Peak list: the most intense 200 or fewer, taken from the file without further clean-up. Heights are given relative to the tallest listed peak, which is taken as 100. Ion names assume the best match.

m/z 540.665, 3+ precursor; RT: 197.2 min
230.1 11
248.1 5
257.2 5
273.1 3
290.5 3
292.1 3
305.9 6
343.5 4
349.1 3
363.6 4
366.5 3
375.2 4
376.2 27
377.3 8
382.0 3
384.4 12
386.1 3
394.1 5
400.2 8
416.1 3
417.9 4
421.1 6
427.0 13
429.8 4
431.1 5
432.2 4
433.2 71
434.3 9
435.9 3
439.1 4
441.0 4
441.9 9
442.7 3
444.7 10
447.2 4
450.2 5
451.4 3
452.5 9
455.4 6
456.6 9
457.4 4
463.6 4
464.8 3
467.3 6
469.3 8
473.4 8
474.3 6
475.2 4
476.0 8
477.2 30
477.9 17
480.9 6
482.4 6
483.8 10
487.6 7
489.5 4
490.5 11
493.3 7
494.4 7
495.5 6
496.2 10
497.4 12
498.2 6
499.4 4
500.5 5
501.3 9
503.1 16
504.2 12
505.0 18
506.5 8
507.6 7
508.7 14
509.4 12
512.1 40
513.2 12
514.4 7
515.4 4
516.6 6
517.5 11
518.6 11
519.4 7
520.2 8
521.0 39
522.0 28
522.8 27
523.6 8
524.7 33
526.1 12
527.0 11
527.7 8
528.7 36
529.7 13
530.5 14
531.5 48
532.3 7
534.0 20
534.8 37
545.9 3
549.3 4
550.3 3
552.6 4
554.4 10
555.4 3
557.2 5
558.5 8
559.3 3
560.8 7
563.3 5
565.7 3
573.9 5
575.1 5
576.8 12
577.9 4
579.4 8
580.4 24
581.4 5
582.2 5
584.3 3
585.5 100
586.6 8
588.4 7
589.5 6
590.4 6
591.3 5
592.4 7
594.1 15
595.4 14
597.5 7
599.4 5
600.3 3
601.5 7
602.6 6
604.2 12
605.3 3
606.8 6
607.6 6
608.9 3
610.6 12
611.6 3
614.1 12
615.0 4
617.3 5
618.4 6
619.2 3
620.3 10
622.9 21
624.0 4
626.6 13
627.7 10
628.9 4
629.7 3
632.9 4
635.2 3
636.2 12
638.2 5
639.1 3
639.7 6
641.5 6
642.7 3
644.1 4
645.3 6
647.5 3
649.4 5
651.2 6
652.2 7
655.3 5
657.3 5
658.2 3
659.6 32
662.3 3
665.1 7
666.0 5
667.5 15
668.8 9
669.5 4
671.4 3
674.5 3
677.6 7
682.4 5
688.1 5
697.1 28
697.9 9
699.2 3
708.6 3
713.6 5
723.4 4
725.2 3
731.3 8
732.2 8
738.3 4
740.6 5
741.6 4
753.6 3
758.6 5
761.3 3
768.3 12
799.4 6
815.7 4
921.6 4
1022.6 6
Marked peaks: y1 +K(tmt) = 376.2; y2 +G = 433.2; y3 +F = 580.4; y4 +S = 667.5; y6^2 +NA = 427.0; b4 = 669.5; b6^2 +VN = 441.9; b7^2 +A = 477.2; b8^2 +S = 521.0; b10^2 +FG = 622.9; b8-H2O^2 = 512.1; b9-H2O^2 = 585.5; precursor-H2O^3 = 534.8; y1 iso1 = 377.3; y2 iso1 = 434.3; y3 iso1 = 581.4
Ranking:
#1 (tmt)-LVNLVNASFGK(tmt): 99%
Modifications: a TMT 6/10/11-plex tag on the N-terminus and a TMT 6/10/11-plex tag on K11
Calculated mass: 1618.9812 Da
Matched intensity: 25%

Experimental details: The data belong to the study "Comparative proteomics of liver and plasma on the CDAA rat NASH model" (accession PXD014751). Organism(s): Rattus norvegicus. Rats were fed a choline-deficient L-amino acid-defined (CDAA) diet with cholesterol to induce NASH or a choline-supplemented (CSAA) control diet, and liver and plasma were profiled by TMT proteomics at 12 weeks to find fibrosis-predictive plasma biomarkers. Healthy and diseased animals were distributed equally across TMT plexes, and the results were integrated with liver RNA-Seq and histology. Proteolysis was carried out with trypsin. Instrument and fragmentation method: Orbitrap Fusion Lumos, CID. MS2 resolution: low (0.5 m/z tolerance).